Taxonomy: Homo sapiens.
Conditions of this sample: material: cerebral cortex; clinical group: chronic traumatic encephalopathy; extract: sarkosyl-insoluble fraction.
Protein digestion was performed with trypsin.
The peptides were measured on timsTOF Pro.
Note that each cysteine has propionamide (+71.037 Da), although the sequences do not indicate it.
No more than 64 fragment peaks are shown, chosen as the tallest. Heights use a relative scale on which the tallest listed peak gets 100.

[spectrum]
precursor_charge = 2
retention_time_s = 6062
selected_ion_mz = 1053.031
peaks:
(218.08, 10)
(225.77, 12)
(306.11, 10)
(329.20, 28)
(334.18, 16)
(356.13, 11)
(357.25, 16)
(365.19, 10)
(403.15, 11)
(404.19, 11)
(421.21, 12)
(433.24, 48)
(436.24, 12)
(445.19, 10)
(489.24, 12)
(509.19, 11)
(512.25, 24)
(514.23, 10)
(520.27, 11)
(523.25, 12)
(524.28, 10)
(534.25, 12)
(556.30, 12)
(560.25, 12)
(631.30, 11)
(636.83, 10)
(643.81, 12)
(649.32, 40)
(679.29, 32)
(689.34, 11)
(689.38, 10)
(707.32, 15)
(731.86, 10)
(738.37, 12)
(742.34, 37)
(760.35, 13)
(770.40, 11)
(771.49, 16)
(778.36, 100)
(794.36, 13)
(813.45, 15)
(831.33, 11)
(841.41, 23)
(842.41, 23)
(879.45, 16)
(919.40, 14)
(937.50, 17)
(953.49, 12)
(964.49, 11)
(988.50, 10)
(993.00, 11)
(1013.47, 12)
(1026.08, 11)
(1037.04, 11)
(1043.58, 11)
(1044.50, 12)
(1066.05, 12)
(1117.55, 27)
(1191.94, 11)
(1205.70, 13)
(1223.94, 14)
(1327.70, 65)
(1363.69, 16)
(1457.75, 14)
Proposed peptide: YAVVSEEPIYIVTEFMSK
Posterior probability: 99%
Molecular formula: C98H149N19O30S
Calculated mass: 2104.0438 Da
Protein's organism: Homo sapiens
Precursor neutral mass: 2104.047 Da
Cleavage: one end was not made by the enzyme
Fragment matches: {"365.19": "y3", "512.25": "y4", "742.34": "y6", "841.41": "y7", "1117.55": "y9", "1327.70": "y11", "334.18": "b3", "433.24": "b4", "520.27": "b5", "649.32": "b6", "778.36": "b7", "988.50": "b9", "1363.69": "b12", "631.30": "b6-18", "760.35": "b7-18", "1044.50": "precursor-17(2+)", "445.19": "internal VSEE", "842.41": "y7 isotope"}